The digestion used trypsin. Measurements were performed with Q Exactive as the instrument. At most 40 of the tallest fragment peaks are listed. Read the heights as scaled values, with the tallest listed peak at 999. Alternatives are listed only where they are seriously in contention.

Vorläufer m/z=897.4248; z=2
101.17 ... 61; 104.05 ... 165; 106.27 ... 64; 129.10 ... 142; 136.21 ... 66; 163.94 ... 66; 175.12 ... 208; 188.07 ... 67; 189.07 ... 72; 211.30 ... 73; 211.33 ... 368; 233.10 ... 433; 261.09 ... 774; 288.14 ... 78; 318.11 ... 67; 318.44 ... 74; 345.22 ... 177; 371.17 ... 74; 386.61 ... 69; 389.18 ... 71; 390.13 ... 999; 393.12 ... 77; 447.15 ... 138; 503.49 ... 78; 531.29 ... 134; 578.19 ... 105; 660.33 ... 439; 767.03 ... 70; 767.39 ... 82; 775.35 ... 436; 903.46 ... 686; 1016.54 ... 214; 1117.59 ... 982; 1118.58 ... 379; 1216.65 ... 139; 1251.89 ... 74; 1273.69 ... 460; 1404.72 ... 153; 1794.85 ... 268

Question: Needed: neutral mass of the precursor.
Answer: First m/z − 1.00728, then × 2: 1792.835 Da.

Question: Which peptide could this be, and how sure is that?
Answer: MEEMGVTIKDEGEGLR (very strong)

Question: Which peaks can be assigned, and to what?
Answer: 104.05 = imm(M) | 175.12 = y_1 | 189.07 = int. MG | 233.10 = a_2 | 261.09 = b_2 | 288.14 = int. MGV | 318.11 = int. EMG | 345.22 = y_3 | 390.13 = b_3 | 447.15 = int. EEMG | 531.29 = y_5 | 578.19 = b_5 | 660.33 = y_6 | 767.39 = y_14^2 | 775.35 = y_7 | 903.46 = y_8 | 1016.54 = y_9 | 1117.59 = y_10 | 1216.65 = y_11 | 1273.69 = y_12 | 1404.72 = y_13